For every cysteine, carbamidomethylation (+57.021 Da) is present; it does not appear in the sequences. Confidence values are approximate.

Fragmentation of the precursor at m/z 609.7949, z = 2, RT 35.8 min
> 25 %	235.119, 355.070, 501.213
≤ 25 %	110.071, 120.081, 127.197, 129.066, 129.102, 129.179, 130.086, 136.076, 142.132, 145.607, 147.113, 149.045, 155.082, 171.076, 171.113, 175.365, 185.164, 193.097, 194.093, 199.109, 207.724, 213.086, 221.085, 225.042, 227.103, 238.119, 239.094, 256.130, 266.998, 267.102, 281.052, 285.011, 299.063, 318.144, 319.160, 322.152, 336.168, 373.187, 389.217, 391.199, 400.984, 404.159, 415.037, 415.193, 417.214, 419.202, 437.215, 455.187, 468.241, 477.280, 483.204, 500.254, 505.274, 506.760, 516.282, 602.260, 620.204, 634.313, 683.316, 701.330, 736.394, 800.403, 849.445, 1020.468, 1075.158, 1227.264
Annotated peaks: 267.102: y2 +TM[+15.9949], 404.159: y3 +H, 501.213: y4 +P, 602.260: y5 +T, 701.330: y6 +V, 800.403: y7 +V, 199.109: b2 +TP, 256.130: b3 +G, 437.215: y4-CH4SO, 483.204: y4-H2O, 683.316: y6-H2O, 238.119: b3-H2O, 500.254: b5-H2O, 171.113: a2, 318.144: int PGY, 336.168: int TPH, 417.214: int PGYV, 516.282: int PGYVV, 110.071: H immonium, 136.076: Y immonium
Proposed sequence: TPGYVVTPHTM[+15.9949] 99%
Monoisotopic mass: 1217.5751 Da
Precursor error: +0.2 ppm
Matched intensity: 33%
Backbone bonds with an ion: 8 of 10
Residues the ladder does not order: T1-P2, T10-M11

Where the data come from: Source species: Homo sapiens. Fragmented by HCD.